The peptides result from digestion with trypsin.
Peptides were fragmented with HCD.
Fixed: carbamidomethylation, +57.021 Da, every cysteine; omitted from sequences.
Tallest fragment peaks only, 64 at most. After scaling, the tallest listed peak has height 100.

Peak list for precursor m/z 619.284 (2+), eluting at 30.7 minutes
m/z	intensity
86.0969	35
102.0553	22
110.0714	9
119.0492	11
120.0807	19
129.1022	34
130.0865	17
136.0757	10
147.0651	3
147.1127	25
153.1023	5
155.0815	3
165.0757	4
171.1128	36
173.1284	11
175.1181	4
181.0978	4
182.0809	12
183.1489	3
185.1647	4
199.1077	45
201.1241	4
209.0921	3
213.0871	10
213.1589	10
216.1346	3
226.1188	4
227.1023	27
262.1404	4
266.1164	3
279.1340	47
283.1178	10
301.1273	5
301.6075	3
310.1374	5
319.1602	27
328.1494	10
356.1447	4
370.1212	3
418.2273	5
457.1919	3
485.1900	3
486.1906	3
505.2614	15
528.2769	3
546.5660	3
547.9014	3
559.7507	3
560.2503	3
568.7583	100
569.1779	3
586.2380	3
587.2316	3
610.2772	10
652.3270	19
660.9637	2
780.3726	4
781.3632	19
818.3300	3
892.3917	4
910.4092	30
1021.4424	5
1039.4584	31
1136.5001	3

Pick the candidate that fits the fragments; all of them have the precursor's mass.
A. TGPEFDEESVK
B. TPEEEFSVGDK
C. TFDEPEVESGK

It's B: TPEEEFSVGDK. Tally of matched b and y ions: 3 for A, 15 for B and 3 for C.

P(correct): 99%
Peak identities: 102.0553: imm E; 120.0807: imm F; 129.1022: y1-18; 130.0865: y1-17; 147.1127: y1; 171.1128: a2; 181.0978: b2-18; 199.1077: b2; 209.0921: internal PE-18; 227.1023: internal PE; 262.1404: y2; 310.1374: b3-18; 319.1602: y3; 328.1494: b3; 356.1447: internal PEE; 418.2273: y4; 457.1919: b4; 485.1900: internal PEEE; 505.2614: y5; 559.7507: y10-18^2; 560.2503: y10-17^2; 568.7583: y10^2; 586.2380: b5; 610.2772: precursor-18^2; 652.3270: y6; 781.3632: y7; 892.3917: y8-18; 910.4092: y8; 1021.4424: y9-18; 1039.4584: y9; 1136.5001: y10